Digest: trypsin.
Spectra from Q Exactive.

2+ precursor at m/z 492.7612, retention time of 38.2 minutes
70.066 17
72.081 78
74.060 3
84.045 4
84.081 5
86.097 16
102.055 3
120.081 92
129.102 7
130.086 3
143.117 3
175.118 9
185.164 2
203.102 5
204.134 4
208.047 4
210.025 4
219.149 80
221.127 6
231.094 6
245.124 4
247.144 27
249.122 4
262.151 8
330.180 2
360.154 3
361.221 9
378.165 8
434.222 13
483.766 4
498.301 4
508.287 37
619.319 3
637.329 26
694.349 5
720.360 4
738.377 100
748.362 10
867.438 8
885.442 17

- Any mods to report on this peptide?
  Negative.

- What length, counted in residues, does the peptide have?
  Residues: 8.

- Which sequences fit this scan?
  VFTEFVSR (secure)

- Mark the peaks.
  72.08 = V immonium; 74.06 = T immonium; 84.05 = E-H2O immonium; 102.06 = E immonium; 120.08 = F immonium; 175.12 = y1+; 219.15 = a2+; 221.13 = FT-CO internal; 245.12 = y2-NH3+; 247.14 = b2+; 249.12 = FT internal; 262.15 = y2+; 330.18 = b3-H2O+; 360.15 = FTE-H2O internal; 361.22 = y3+; 378.17 = FTE internal; 434.22 = y7-H2O++; 508.29 = y4+; 619.32 = y5-H2O+; 637.33 = y5+; 720.36 = y6-H2O+; 738.38 = y6+; 867.44 = y7-H2O+; 885.44 = y7+

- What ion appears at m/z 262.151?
  The signal at m/z 262.151 corresponds to y2+, namely the last 2 residues (SR), charge 1+.

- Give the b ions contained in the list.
  b2.

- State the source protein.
  UDP-N-acetylmuramate--L-alanine ligase (murC, A0A9R0P262), residues 205 to 212.